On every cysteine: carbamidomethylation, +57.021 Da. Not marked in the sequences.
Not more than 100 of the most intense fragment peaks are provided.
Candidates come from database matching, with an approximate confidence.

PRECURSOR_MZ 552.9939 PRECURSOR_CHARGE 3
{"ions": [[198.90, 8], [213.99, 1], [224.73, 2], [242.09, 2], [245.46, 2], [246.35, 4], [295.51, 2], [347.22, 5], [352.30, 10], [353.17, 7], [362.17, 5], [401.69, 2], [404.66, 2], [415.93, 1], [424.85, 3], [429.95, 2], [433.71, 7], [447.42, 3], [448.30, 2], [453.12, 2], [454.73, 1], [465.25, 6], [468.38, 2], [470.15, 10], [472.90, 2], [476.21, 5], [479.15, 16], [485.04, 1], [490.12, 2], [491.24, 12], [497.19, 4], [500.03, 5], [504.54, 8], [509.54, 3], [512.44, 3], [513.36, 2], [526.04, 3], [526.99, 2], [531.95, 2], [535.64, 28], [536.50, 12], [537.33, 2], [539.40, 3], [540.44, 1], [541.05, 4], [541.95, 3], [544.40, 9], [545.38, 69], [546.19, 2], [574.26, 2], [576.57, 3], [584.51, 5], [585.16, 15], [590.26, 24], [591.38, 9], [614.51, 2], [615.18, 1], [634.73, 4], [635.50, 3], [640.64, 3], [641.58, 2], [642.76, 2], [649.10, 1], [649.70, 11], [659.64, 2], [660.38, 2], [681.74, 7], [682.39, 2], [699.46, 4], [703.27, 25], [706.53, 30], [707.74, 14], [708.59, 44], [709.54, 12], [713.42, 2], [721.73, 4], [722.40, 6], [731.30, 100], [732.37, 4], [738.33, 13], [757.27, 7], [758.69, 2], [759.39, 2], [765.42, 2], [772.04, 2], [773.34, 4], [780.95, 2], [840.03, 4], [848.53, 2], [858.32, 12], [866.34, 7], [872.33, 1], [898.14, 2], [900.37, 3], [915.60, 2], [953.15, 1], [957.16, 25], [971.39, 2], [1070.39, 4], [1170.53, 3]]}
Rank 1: IKFTPQGKPVVTDVK
Reliability: 0.95
Modified residues: none | Backbone bonds with an ion: 4 of 14 | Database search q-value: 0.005 | Taxon: Akkermansia muciniphila | Order not shown by the fragments: I1-K2, F3-T4, Q6-D13, V14-K15
Peak identities: 242.09: b2, 535.64: y10²⁺, 544.40: y5-NH3, 584.51: y11²⁺, 706.53: b13²⁺, 708.59: y13²⁺

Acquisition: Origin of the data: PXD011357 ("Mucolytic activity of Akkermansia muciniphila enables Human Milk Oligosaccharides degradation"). The material is from Akkermansia muciniphila ATCC BAA-835. Conditions of this sample: strain: Muc T (ATCC BAA-835); material: cells; genotype: wild type; medium: basal medium with 0.5% purified mucin; time: 15 h. Digestion of the proteins employed trypsin. Measured on LTQ Orbitrap (CID). Expect fragment mass errors of up to 0.5 m/z.